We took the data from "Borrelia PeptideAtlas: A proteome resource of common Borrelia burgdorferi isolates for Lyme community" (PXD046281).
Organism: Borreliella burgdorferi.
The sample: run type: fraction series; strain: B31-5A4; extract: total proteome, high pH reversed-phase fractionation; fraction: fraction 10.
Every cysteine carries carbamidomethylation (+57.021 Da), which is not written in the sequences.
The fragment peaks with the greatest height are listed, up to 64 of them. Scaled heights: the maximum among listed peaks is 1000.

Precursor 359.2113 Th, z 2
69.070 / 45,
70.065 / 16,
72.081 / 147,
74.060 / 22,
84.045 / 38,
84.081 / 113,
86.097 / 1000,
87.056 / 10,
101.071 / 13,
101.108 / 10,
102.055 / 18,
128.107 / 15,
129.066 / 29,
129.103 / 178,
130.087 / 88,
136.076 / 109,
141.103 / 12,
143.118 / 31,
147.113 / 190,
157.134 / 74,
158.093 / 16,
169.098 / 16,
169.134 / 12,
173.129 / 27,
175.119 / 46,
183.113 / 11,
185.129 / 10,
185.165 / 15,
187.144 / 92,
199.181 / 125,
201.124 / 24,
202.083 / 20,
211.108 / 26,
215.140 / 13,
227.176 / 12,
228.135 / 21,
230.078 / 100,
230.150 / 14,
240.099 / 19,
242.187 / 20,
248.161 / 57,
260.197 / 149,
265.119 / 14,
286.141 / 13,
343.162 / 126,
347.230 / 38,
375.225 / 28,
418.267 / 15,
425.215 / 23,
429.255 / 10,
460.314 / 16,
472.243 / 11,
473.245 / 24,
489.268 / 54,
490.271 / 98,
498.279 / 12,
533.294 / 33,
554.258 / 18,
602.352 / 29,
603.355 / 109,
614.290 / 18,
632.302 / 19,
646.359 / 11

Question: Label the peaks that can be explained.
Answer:
mz,ion
147.113,y1+
260.197,y2+
375.225,y3+
533.294,y5+
185.129,b2+
129.103,y1-H2O+
130.087,y1-NH3+
242.187,y2-H2O+
157.134,a2+
173.129,LS-CO internal
183.113,LS-H2O internal
201.124,LS internal
84.081,Imm-K-NH3
86.097,Imm-L/I
101.108,Imm-K

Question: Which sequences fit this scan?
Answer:
- ALSAN(deam)LK	99%

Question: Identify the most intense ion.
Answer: m/z 86.097 is labelled Imm-L/I, which refers to the immonium ion of leucine or isoleucine.

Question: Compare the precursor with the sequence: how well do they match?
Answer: The calculated m/z comes out at 359.2107, for an error of +1.7 ppm.

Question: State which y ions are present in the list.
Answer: y1, y2, y3 and y5.